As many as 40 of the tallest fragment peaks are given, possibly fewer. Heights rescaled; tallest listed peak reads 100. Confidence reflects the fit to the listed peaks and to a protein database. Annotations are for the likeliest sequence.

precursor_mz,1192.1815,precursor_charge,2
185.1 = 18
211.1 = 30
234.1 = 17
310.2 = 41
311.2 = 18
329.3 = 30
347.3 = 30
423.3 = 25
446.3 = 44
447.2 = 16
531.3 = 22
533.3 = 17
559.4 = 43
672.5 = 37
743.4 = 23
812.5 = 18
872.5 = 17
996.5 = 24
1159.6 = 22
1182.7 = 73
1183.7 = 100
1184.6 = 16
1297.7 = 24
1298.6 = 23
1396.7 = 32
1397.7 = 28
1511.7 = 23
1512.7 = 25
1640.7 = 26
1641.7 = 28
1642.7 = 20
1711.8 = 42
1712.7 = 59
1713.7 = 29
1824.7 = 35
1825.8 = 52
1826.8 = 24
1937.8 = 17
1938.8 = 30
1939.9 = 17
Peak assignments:
1182.7  y11
446.3  b4
559.4  b5
1711.8  y16
672.5  b6
1824.7  y17
1396.7  y13
329.3  b3-H2O
347.3  b3
1397.7  y13 M+1
1641.7  y15 M+1
1640.7  y15
1512.7  y14 M+1
1297.7  y12
996.5  y9
1511.7  y14
743.4  b7
1298.6  y12 M+1
531.3  a5
185.1  y1
812.5  y7
234.1  b2
872.5  b8
1937.8  y18
447.2  b4 M+1
Possible identities: {"K[Label:13C(6)15N(2)]PLVIIAEDVDGEALSTLVLNR[Label:13C(6)15N(4)]": "very strong, 99%"}
Modifications: a heavy SILAC label on K1 and a heavy SILAC label on R22 | Chemical formula: C93[13C]12H181N21[15N]6O34 | Calculated mass: 2382.3489 Da | Mass error: -0.2 ppm | Matched intensity: 59% | Bond coverage: 13 of 21 | Protein match: 60 kDa heat shock protein, mitochondrial (HSPD1, P10809) | Taxon: Homo sapiens | Precursor neutral mass: 2382.348 Da

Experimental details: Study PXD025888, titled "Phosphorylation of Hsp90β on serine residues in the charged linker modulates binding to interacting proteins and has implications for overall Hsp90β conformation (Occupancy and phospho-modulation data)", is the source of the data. Sample: Homo sapiens. The mass spectrometer used for acquisition was Orbitrap Fusion. Low-resolution MS/MS; allow 0.5 m/z on fragment masses.